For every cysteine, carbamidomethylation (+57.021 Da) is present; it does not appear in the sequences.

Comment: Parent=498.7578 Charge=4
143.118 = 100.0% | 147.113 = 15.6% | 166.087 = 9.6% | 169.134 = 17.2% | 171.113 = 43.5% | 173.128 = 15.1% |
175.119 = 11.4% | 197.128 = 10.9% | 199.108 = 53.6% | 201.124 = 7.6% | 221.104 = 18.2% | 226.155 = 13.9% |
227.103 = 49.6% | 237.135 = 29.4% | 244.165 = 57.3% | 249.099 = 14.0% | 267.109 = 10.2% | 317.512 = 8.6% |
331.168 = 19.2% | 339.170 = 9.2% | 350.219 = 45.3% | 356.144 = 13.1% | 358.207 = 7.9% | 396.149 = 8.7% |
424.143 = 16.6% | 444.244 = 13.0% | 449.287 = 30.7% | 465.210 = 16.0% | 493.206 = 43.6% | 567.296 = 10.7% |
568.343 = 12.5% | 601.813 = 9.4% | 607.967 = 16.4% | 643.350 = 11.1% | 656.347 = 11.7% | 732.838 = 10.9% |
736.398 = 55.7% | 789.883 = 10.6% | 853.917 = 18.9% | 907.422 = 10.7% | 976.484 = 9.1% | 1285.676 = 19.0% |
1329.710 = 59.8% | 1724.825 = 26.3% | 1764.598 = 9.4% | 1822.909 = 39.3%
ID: VAPEEHPVLLTEAPINPK with a calcium ion in place of two protons (+37.947 Da) (unlocalised)
Estimated confidence: good
Observed mass: 1991.002 Da
Annotated peaks: 143.12 a2, 147.11 y1, 171.11 b2, 226.16 y2-H2O, 244.17 y2, 356.14 internal-PEE, 358.21 y3, 396.15 internal-EEH, 493.21 internal-PEEH, 567.30 y10 2+, 568.34 y5, 607.97 y16 3+, 656.35 y12-H2O 2+, 789.88 y14-NH3 2+, 853.92 y15-H2O 2+, 907.42 y8, 1329.71 y12, 1724.83 y15

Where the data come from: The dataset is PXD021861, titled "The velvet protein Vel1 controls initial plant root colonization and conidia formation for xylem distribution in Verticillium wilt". The sample derives from Verticillium dahliae JR2. Conditions of this sample: strain: JR2; material: mycelium; medium: potato dextrose medium; time: 72 h growth; extract: GFP-Trap affinity pull-down. The peptides come from proteins digested with trypsin. The measurements were made on Q Exactive HF. These are deconvoluted peaks, so an ion of higher charge, the precursor included, can appear at its 1+ m/z.